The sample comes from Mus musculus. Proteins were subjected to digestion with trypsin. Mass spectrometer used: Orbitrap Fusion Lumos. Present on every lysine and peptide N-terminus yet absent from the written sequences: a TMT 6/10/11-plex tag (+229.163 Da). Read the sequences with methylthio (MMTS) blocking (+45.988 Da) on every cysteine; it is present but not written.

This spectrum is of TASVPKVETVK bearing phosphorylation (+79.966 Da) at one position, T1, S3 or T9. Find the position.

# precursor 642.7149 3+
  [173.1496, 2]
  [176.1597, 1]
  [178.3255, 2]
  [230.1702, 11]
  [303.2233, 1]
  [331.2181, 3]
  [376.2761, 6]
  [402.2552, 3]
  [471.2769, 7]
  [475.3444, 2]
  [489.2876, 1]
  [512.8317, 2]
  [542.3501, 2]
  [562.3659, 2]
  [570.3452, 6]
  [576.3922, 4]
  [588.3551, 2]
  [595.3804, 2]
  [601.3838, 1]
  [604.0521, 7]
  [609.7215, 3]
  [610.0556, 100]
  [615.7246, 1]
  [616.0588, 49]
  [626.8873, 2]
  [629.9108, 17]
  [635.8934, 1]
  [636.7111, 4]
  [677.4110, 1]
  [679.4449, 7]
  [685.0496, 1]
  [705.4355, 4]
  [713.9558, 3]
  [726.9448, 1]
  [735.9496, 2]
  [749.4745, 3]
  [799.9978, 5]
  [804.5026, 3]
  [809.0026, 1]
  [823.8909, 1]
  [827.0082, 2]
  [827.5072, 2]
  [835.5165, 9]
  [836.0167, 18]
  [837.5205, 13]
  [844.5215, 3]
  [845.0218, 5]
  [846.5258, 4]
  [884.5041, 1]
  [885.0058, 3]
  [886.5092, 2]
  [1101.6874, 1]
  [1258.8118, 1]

b1 at 331.2181 and b2 at 402.2552 can be explained by S3 but not by T1. S3 fits y7^2+ at 629.9108, y8^2+ at 679.4449 and y4 at 705.4355; the alternative, T9, fails to. TAS[+79.9663]VPKVETVK, with S3 as the site.

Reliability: 0.99
Peak assignments: 230.1702 (intact tag), 303.2233 (a1), 331.2181 (b1), 376.2761 (y1), 402.2552 (b2), 471.2769 (b3-98), 475.3444 (y2), 512.8317 (b6-98^2+), 562.3659 (b7-98^2+), 570.3452 (b4-98), 576.3922 (y3), 610.0556 (precursor-98^3+), 626.8873 (b8-98^2+), 629.9108 (y7^2+), 636.7111 (precursor-18^3+), 677.4110 (b9-98^2+), 679.4449 (y8^2+), 705.4355 (y4), 713.9558 (y9-98^2+), 726.9448 (b10-98^2+), 749.4745 (y10-98^2+), 804.5026 (y5), 1258.8118 (y7)